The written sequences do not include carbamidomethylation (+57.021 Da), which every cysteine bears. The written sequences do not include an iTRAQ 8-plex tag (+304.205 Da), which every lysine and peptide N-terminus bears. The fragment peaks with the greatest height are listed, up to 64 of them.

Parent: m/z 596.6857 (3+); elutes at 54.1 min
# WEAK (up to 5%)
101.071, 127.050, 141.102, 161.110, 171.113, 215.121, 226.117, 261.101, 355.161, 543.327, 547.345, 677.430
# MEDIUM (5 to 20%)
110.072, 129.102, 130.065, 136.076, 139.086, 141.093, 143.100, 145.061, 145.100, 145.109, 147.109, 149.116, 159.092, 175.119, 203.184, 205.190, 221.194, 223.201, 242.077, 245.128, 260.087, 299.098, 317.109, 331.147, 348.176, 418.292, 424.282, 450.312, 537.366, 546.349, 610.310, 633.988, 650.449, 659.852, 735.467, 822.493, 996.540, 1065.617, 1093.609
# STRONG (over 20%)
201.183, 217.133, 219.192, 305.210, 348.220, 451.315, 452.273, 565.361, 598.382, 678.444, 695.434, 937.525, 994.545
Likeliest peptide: FLIGSDGVPFK, very high, 99%
Error: -5.0 ppm | Matched intensity: 68% | Backbone bonds with an ion: 10 of 10 | Protein: Glutathione peroxidase 1 (A0A1X8VCH5) | Protein's organism: Ctenopharyngodon idella | Order not fixed by the main ion series: none
Interpreted peaks: 451.315 y1, 598.382 y2, 695.434 y3, 348.220 y3(2+), 452.273 b1, 565.361 b2, 678.444 b3, 735.467 b4, 822.493 b5, 937.525 b6, 994.545 b7, 1093.609 b8, 547.345 b2-H2O, 424.282 a1, 537.366 a2, 650.449 a3, 1065.617 a8, 127.050 internal GS-H2O, 145.061 internal GS, 171.113 internal IG, 217.133 internal PF-CO, 242.077 internal GSD-H2O, 245.128 internal PF, 260.087 internal GSD, 317.109 internal GSDG, 305.210 intact tag

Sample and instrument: The protein sample was treated with trypsin for digestion. MS/MS acquired on Q Exactive.